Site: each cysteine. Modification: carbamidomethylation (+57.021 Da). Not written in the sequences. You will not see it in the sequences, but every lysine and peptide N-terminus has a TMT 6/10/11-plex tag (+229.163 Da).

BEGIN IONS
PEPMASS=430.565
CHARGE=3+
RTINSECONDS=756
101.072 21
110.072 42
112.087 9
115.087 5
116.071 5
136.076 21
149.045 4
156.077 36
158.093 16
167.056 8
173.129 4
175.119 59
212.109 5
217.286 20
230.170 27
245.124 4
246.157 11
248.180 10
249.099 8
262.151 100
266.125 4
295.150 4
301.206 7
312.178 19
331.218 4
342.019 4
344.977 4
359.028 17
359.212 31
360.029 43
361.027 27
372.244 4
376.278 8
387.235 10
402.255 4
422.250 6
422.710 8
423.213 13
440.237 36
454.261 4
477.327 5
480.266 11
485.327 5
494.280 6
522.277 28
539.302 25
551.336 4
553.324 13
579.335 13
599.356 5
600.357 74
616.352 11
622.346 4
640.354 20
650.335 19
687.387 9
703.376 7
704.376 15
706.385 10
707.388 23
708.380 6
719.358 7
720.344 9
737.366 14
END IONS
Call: EYQSLQHR (confident)
Share of listed intensity explained: 42%
Backbone bonds with an ion: 7 of 7
From protein: Rcor3 protein (Rcor3, B5DFE7)
Residues: 256-263
Precursor neutral mass: 1288.673 Da
Peak identities:
101.072 → immonium Q
110.072 → immonium H
112.087 → immonium R-NH3
136.076 → immonium Y
158.093 → y1-NH3
175.119 → y1
212.109 → y3-NH3++
230.170 → tag ion
295.150 → y2-NH3
312.178 → y2
331.218 → a1
359.212 → b1
423.213 → y3-NH3
440.237 → y3
494.280 → a2
522.277 → b2
553.324 → y4
622.346 → a3
640.354 → y5
650.335 → b3
719.358 → b4-H2O
720.344 → b4-NH3
737.366 → b4

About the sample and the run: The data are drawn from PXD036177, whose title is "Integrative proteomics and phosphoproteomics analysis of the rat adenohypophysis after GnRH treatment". Origin (species): Rattus norvegicus. The sample: material: adenohypophysis; multiplexed conditions: negative control and GnRH (gonadorelin) treated. The peptides result from digestion with trypsin. How were the spectra acquired? On Q Exactive HF, using HCD.